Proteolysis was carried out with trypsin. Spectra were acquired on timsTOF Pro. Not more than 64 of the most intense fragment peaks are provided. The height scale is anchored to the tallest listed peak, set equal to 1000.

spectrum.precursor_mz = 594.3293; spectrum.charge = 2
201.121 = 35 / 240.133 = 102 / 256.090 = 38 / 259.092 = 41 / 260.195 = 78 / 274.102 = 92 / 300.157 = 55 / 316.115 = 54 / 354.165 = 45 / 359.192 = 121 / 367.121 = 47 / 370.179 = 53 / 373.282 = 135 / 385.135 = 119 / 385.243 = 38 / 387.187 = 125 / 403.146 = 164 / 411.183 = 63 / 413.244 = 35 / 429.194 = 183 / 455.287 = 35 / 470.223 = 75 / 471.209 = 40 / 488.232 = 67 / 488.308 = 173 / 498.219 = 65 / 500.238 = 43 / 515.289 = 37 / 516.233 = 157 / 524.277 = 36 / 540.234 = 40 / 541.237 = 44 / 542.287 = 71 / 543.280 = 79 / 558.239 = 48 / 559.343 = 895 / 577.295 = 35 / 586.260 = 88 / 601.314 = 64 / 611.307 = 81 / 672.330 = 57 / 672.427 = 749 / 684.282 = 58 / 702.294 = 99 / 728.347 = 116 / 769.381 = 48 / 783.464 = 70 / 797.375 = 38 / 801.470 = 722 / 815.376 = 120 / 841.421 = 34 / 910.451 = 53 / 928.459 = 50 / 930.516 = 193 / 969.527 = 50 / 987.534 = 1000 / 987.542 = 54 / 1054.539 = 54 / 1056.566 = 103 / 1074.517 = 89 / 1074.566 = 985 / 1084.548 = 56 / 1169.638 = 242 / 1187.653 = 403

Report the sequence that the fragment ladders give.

At charge 2+, a precursor m/z of 594.3293 gives a neutral mass of 1186.644 Da.

The y series goes from the C-terminus, and its starting value is water plus a proton (19.018):
y2 260.195: +241.177 = tentatively K + L/I, order unknown
y3 373.282: +113.087 = L/I
y4 488.308: +115.026 = D
y5 559.343: +71.035 = A
y6 672.427: +113.084 = L/I
y7 801.470: +129.043 = E
y8 930.516: +129.046 = E
y9 987.534: +57.018 = G
y10 1074.566: +87.032 = S
From the last y ion up to MH+: 113.09 = L/I

From the N-terminus, the b series, with one proton (1.007) as its origin:
b2 201.121: +200.114 = tentatively L/I + S, or T + V, order unknown
b? 387.187: +186.066 = tentatively W, or A + D, or E + G, order unknown
b? 516.233: +129.046 = E
b? 815.376: +299.143 = unidentified residues
b? 928.459: +113.083 = L/I
From the last b ion up to MH+ less water: 241.18 = tentatively K + L/I, order unknown

What the steps support is LSGEELADL<241.177>; they leave the rest open. L is written for L/I.

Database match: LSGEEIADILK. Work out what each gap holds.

Gap 241.177 -> LK (241.179)
Peptide mass: 1186.645 Da (calculated).

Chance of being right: 0.99
Matched peaks:
- 201.121: b2
- 240.133: b3-H2O
- 256.090: internal SGE-H2O
- 259.092: internal EE
- 260.195: y2
- 274.102: internal SGE
- 300.157: internal IAD
- 316.115: internal GEE
- 359.192: a4
- 373.282: y3
- 387.187: b4
- 403.146: internal SGEE
- 429.194: internal GEEI
- 488.232: a5
- 488.308: y4
- 498.219: b5-H2O
- 516.233: b5
- 559.343: y5
- 611.307: b6-H2O
- 672.427: y6
- 783.464: y7-H2O
- 797.375: b8-H2O
- 801.470: y7
- 815.376: b8
- 910.451: b9-H2O
- 928.459: b9
- 930.516: y8
- 969.527: y9-H2O
- 987.534: y9
- 1056.566: y10-H2O
- 1074.566: y10
- 1187.653: p